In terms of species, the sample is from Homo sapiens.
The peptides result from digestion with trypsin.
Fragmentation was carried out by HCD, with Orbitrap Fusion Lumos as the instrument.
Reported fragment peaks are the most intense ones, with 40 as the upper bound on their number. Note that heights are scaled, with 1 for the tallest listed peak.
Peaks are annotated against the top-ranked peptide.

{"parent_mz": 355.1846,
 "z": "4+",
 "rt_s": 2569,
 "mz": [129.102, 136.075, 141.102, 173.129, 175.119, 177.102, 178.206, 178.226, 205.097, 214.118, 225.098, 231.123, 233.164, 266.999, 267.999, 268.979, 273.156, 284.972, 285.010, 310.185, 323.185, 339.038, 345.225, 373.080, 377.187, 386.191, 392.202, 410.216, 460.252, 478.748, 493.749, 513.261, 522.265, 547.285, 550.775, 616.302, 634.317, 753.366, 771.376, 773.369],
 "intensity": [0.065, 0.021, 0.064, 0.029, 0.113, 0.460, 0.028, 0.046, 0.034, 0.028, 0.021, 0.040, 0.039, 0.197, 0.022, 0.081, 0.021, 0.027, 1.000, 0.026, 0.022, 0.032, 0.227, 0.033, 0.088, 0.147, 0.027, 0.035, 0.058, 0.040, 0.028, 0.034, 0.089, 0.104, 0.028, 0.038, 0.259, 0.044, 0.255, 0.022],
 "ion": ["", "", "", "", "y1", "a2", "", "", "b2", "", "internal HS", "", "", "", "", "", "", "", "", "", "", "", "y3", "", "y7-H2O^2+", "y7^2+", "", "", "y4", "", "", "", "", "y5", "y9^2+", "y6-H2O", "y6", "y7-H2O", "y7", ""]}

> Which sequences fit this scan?
GFLSK[GG]HSSDGLR, probability 99%